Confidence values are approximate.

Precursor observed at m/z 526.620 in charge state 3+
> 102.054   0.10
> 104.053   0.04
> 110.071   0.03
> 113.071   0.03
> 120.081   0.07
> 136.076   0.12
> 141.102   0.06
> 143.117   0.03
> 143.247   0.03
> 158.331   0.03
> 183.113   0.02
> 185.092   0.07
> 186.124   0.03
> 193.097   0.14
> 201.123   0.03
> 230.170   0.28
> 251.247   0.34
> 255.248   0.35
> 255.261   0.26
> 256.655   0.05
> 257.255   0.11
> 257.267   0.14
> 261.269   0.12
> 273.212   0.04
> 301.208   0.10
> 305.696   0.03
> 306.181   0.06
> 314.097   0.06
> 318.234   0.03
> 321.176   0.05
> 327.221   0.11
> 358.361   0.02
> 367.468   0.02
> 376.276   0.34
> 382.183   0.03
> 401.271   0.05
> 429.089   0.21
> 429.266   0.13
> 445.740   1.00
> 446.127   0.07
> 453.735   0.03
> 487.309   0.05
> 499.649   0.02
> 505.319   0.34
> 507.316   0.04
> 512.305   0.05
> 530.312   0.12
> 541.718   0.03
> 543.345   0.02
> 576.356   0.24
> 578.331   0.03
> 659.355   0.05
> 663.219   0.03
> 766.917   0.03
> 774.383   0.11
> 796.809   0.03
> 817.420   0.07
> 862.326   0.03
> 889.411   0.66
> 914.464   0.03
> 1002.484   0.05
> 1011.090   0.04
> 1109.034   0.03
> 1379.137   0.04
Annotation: 376.276 = y1, 505.319 = y2, 576.356 = y3, 301.208 = b1, 429.266 = b2, 530.312 = b3, 659.355 = b4, 774.383 = b5, 889.411 = b6, 487.309 = y2-H2O, 512.305 = b3-H2O, 273.212 = a1, 401.271 = a2, 102.054 = imm(E), 230.170 = tag ion
Interpretation: [+229.1629]-AQTEDDLAEK[+229.1629] 99%
Molecular formula: C61[13C]8H114N14[15N]2O25
Intensity explained: 38%
From protein: Un-named hu7910 (A0A3Q2CVJ3)
Taxon: Cyprinodon variegatus
Measured neutral mass: 1576.838 Da
Residues the ladder does not order: none

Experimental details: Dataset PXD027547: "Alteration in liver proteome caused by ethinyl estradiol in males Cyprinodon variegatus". Material from Cyprinodon variegatus was analysed. Sample details: run type: fraction series; material: liver; sex: male; TMT mix: 5 ethinyl estradiol 100 ng/L pools and 5 solvent control (DMSO) pools; time: 7 days exposure. For digestion, trypsin was used. Instrument for these spectra: LTQ Orbitrap Elite.